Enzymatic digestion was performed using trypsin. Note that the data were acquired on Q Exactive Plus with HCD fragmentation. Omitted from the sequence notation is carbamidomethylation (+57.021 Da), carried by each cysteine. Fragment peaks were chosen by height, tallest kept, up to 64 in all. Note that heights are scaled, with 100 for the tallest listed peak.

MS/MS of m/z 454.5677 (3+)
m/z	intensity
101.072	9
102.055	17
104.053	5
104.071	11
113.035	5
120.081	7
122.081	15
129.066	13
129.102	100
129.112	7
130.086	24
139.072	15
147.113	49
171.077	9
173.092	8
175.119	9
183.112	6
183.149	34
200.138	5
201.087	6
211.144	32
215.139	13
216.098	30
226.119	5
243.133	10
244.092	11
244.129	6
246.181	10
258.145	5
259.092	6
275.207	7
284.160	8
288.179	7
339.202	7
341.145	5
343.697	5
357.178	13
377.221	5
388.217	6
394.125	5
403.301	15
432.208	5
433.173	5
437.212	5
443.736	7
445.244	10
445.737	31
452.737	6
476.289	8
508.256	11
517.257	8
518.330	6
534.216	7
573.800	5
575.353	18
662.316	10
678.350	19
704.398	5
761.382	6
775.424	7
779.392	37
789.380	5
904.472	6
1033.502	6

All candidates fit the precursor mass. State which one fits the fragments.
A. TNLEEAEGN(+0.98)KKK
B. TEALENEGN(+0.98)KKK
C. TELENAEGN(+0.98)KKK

Result: A, TNLEEAEGN(+0.98)KKK. Matched fragment ions of the b and y series: 15 for A, 7 for B and 10 for C.

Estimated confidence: 0.99
Peak labels: y1 = 147.113, y2 = 275.207, y3 = 403.301, y4 = 518.330, y5 = 575.353, y5²⁺ = 288.179, y6 = 704.398, y7 = 775.424, y7²⁺ = 388.217, y8 = 904.472, y8²⁺ = 452.737, y9 = 1033.502, y9²⁺ = 517.257, y10²⁺ = 573.800, b2 = 216.098, y1-H2O = 129.102, y1-NH3 = 130.086, y6-H2O²⁺ = 343.697, y8-H2O²⁺ = 443.736, y9-H2O²⁺ = 508.256, int. NLE = 357.178, imm. E = 102.055